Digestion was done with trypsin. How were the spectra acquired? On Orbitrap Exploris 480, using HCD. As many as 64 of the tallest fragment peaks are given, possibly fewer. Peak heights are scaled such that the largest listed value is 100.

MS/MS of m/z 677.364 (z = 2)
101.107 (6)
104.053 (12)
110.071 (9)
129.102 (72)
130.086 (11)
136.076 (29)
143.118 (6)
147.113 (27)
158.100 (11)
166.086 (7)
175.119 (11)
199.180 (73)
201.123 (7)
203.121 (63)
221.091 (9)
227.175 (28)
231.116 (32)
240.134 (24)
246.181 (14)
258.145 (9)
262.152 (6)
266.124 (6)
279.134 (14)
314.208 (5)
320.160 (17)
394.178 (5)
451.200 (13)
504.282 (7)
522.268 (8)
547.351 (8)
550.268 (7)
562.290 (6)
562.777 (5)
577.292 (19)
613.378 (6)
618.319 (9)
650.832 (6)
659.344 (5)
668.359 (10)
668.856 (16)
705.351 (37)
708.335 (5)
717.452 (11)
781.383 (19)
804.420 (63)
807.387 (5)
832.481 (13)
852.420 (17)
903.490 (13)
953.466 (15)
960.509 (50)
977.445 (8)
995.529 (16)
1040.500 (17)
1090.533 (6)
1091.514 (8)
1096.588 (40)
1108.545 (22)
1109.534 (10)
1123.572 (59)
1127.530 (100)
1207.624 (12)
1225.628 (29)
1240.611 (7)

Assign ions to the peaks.
y1 +K at 147.113 | y2 +V at 246.181 | y5 +TSL at 547.351 | y7 +AV at 717.452 | y8 +D at 832.481 | y9 +Y at 995.529 | y10 +T at 1096.588 | y11 +E at 1225.628 | b2 +KE at 258.145 | b7 at 807.387 | b10 +TSL at 1108.545 | b11 +V at 1207.624 | y1-H2O at 129.102 | y1-NH3 at 130.086 | b2-H2O at 240.134 | b9-H2O at 977.445 | b10-H2O at 1090.533 | b10-NH3 at 1091.514 | a1 at 101.107 | prec-H2O++ at 668.359 | prec-NH3++ at 668.856 | imm Y at 136.076

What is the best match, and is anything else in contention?
KETYDAVTSLVK
P(correct): 99%
Other possibilities: none found
Further peaks fit a co-eluting peptide: MVYGVVQTETAR (2+, m/z 677.35): y1 at 175.119 | b2 at 231.116 | b3 at 394.178 | b4 at 451.200 | b5 at 550.268 | y5 at 577.292 | y6 at 705.351 | y7 at 804.420 | y8 at 903.490 | y9 at 960.509 | y10 at 1123.572